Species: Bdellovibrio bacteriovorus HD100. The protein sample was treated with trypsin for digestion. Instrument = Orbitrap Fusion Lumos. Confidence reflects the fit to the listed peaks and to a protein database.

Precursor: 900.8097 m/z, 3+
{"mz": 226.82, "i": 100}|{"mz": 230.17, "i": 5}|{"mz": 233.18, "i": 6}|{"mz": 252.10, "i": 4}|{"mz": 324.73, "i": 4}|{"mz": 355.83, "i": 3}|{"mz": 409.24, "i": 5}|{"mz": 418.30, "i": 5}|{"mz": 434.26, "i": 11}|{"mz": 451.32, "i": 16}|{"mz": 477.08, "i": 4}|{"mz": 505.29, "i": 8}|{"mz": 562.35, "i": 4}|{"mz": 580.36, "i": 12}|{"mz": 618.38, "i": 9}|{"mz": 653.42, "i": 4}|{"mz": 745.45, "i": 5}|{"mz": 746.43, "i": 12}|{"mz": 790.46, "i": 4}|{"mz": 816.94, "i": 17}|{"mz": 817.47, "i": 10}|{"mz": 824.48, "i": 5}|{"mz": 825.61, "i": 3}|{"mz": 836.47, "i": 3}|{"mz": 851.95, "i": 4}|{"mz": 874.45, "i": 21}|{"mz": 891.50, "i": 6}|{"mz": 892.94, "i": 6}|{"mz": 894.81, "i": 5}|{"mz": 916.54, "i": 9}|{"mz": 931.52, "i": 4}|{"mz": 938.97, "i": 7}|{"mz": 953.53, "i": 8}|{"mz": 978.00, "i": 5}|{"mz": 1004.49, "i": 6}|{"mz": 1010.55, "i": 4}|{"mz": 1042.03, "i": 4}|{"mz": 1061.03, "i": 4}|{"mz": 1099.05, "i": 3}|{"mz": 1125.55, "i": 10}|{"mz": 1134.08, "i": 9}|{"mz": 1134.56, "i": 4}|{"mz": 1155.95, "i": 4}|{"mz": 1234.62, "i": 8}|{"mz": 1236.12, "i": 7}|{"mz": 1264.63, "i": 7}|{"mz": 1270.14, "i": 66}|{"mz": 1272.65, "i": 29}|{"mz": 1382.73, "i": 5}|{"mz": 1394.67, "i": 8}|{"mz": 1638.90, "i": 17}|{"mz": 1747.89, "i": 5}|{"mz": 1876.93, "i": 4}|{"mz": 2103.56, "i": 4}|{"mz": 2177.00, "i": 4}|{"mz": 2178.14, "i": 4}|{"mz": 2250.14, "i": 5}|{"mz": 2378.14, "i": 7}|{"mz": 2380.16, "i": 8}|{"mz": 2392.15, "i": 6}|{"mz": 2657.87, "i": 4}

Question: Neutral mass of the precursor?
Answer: Taking the proton mass 1.00728 off the m/z and then multiplying by 3 gives 2699.407 Da.

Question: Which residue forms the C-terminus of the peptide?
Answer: Lysine [K].

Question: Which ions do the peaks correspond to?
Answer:
- 451.32: y1
- 580.36: y2
- 824.48: y4
- 953.53: y5
- 1394.67: y9
- 892.94: y12^2
- 978.00: y14^2
- 1042.03: y15^2
- 1134.08: y17^2
- 434.26: b1
- 505.29: b2
- 618.38: b3
- 746.43: b4
- 817.47: b5
- 916.54: b6
- 816.94: b12^2
- 1747.89: b13
- 874.45: b13^2
- 1876.93: b14
- 938.97: b14^2
- 1004.49: b15^2
- 1061.03: b16^2
- 1125.55: b17^2
- 562.35: y2-H2O
- 894.81: prec-H2O^3

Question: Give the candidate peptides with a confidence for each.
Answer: [TMTpro]-EALQAVYARPNDDEMIEK[TMTpro]
Est. probability: 0.99

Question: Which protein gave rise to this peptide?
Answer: Uncharacterized protein (Bd0790, Q6MPQ7), residues 63 to 80.

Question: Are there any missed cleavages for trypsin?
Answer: No missed cleavages.

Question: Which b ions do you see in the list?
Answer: b1, b2, b3, b4, b5, b6, b12, b13, b14, b15, b16 and b17.

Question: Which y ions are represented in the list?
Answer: y1, y2, y4, y5, y9, y12, y14, y15 and y17.